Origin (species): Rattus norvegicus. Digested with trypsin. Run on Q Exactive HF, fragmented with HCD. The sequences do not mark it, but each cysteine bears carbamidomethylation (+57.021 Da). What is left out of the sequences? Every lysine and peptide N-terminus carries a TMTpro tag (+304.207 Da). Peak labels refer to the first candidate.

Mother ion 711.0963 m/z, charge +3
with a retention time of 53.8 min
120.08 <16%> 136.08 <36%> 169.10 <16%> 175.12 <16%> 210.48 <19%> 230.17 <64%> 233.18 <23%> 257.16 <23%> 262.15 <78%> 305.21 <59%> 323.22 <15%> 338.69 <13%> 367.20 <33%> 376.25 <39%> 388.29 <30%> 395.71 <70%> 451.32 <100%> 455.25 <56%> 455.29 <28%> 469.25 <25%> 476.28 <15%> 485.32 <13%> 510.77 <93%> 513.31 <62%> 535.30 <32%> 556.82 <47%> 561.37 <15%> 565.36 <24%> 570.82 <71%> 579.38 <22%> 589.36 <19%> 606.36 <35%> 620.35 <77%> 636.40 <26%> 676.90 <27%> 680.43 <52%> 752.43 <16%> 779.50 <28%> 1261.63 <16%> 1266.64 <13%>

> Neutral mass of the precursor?
M = (m/z − 1.00728) × 3 = 2130.267 Da.

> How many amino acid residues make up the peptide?
It has 11 residues.

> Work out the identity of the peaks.
305.21 [whole tag], 451.32 [y1], 455.29 [b3++], 535.30 [b4++], 561.37 [y2-H2O], 570.82 [b5++], 579.38 [y2], 620.35 [b6++], 676.90 [b7++], 680.43 [y3], 779.50 [y4]

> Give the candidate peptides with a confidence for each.
GKDCAVIVTQK
Probability: 99%
Other candidates: -

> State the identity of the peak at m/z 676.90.
It is b7++ at m/z 676.90: the first 7 residues (GKDCAVI), charge 2+.